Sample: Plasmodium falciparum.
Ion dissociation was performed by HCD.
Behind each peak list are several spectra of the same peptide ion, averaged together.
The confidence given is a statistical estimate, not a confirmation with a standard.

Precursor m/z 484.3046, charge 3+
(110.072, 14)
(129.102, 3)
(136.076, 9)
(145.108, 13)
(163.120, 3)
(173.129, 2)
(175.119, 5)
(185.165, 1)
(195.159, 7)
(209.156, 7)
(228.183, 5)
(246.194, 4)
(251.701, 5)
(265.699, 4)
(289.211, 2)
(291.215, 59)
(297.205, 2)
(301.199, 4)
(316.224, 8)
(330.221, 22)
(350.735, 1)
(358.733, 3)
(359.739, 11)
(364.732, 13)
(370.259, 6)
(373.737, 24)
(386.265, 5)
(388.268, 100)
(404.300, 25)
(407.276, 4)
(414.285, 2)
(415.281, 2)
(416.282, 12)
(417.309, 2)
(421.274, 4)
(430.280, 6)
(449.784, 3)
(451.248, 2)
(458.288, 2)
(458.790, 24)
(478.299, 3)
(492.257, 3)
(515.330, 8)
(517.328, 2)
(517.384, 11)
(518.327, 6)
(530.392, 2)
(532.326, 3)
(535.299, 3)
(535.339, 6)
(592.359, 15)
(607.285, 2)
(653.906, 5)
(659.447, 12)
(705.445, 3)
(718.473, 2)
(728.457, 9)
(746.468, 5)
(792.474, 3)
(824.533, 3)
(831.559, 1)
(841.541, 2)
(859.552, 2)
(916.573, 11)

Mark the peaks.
{"y1": 291.215, "y2": 388.268, "y3": 535.339, "y4": 592.359, "y5": 705.445, "y6": 792.474, "b1": 417.309, "b1^2": 209.156, "b2": 530.392, "b2^2": 265.699, "b3^2": 330.221, "b4": 746.468, "b4^2": 373.737, "b5": 859.552, "b5^2": 430.280, "b6": 916.573, "b6^2": 458.790, "b7^2": 532.326, "y2-H2O": 370.259, "y3-H2O": 517.328, "b4-H2O": 728.457, "b4-H2O^2": 364.732, "b5-H2O": 841.541, "b5-H2O^2": 421.274, "b6-H2O^2": 449.784, "a4": 718.473, "a5": 831.559, "prec-H2O^3": 478.299, "cleaved tag": 145.108}

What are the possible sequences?
(+144.10)-K(+144.10)LESLGFPK(+144.10) (confidence 99%)

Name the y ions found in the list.
y1, y2, y3, y4, y5 and y6.

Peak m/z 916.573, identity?
Ion: b6. m/z: 916.573. Corresponds to the first 6 residues (KLESLG), charge 1+.